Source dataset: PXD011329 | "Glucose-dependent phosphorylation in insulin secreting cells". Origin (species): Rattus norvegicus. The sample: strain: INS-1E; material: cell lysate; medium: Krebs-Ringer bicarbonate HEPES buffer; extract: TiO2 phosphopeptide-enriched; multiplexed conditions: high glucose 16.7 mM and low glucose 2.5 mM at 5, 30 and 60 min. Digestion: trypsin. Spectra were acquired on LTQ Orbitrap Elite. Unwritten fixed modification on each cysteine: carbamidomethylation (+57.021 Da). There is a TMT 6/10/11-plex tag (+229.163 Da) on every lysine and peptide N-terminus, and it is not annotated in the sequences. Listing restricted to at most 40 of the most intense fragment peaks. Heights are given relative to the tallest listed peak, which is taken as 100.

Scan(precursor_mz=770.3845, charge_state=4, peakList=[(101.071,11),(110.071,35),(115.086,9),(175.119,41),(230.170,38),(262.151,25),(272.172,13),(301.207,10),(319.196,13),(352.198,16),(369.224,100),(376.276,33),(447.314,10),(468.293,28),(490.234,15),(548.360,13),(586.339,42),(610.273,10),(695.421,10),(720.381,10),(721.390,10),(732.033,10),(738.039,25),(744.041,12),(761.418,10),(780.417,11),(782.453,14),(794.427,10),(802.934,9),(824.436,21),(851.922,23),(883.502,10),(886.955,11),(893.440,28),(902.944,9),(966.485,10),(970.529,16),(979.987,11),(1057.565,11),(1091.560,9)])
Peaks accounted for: 175.119 y1, 230.170 whole tag, 272.172 y2, 352.198 y3-NH3, 369.224 y3, 468.293 y4, 586.339 b4-H3PO4, 695.421 y6, 782.453 y7, 802.934 b15-H3PO4²⁺, 851.922 b15²⁺, 883.502 y8, 893.440 b16-H2O²⁺, 970.529 y9, 1057.565 y10
Best match: TVSS[Phospho]PPTSPRPGSAATM[Oxidation]ASSTSNIVPPR, 60%; alternatively TVS[Phospho]SPPTSPRPGSAATM[Oxidation]ASSTSNIVPPR, 15%; alternatively T[Phospho]VSSPPTSPRPGSAATM[Oxidation]ASSTSNIVPPR, 10%; alternatively anything else, 15%
Too few site-determining ions to place the modification firmly.